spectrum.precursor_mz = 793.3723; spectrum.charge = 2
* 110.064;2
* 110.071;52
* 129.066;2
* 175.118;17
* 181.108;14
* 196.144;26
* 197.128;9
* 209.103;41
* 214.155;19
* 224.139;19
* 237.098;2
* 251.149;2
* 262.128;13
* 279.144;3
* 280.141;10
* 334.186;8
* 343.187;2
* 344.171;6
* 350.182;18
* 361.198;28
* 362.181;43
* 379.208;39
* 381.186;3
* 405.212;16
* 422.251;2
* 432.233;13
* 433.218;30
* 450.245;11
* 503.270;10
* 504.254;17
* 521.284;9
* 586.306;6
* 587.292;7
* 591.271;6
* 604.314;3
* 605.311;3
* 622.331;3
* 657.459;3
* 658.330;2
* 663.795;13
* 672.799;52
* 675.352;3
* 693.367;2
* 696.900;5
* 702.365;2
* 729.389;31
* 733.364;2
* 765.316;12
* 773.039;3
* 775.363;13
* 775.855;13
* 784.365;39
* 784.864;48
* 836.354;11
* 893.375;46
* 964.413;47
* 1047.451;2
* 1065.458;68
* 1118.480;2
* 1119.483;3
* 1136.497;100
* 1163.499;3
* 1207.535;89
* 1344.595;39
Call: QIHAATAGAC(pam)GETER [0.75]; else anything else [0.25]
Precursor neutral mass: 1584.730 Da
Peak annotations:
- y1, 175.118
- y3, 405.212
- y5, 591.271
- y6, 765.316
- y7, 836.354
- y8, 893.375
- y9, 964.413
- y10, 1065.458
- y11, 1136.497
- y12, 1207.535
- y13, 1344.595
- y13²⁺, 672.799
- b3, 379.208
- b4, 450.245
- b5, 521.284
- b6, 622.331
- b7, 693.367
- y10-H2O, 1047.451
- y11-H2O, 1118.480
- y13-H2O²⁺, 663.795
- b2-H2O, 224.139
- b3-H2O, 361.198
- b3-NH3, 362.181
- b4-H2O, 432.233
- b4-NH3, 433.218
- b5-H2O, 503.270
- b5-NH3, 504.254
- b6-H2O, 604.314
- b7-H2O, 675.352
- b8-NH3, 733.364
- a2, 214.155
- a4, 422.251
- precursor-H2O²⁺, 784.365
- precursor-NH3²⁺, 784.864
- int. AG, 129.066
- int. HA-CO, 181.108
- int. HA, 209.103
- int. IH, 251.149
- int. HAA, 280.141
- int. HAAT, 381.186
- imm(H), 110.071
- y11-H2O M+1, 1119.483

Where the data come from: The sample under study is from Mus musculus. The digestion used trypsin. Recorded on Q Exactive Plus.